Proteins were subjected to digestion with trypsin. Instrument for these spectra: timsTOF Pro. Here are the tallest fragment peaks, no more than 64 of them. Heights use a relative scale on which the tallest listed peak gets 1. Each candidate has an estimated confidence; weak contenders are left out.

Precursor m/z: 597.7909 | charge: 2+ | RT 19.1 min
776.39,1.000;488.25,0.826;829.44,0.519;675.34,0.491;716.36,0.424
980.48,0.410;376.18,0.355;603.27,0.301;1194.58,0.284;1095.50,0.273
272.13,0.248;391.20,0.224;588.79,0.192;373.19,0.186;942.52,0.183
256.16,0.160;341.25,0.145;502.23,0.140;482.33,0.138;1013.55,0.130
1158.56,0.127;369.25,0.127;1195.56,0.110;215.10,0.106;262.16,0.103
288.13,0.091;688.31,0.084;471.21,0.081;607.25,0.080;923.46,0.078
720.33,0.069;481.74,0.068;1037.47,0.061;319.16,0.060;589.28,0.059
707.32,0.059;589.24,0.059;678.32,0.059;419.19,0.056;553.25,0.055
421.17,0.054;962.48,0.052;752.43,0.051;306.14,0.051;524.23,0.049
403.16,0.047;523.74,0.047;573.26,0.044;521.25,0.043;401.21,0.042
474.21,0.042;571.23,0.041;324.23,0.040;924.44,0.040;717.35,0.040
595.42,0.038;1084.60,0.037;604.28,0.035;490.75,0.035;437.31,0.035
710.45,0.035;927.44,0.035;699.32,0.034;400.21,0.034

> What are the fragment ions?
215.10 [b2], 272.13 [b3], 288.13 [internal TW], 306.14 [internal GFT], 319.16 [y3], 376.18 [y4], 391.20 [a4], 401.21 [internal TWI], 419.19 [b4], 421.17 [internal DGFT], 481.74 [y9-H2O^2], 490.75 [y9^2], 502.23 [b5-H2O], 588.79 [precursor-H2O^2], 589.28 [precursor-NH3^2], 675.34 [y6], 688.31 [b6-H2O], 776.39 [y7], 923.46 [y8], 962.48 [y9-H2O], 980.48 [y9], 1095.50 [y10], 1194.58 [precursor]

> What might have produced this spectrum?
  VDGFTWIGDGK [almost certain]

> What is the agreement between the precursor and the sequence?
Error in ppm: -3.7 (calculated m/z 597.7931).

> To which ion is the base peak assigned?
m/z 776.39, ion y7, the last 7 residues (TWIGDGK), charge 1+.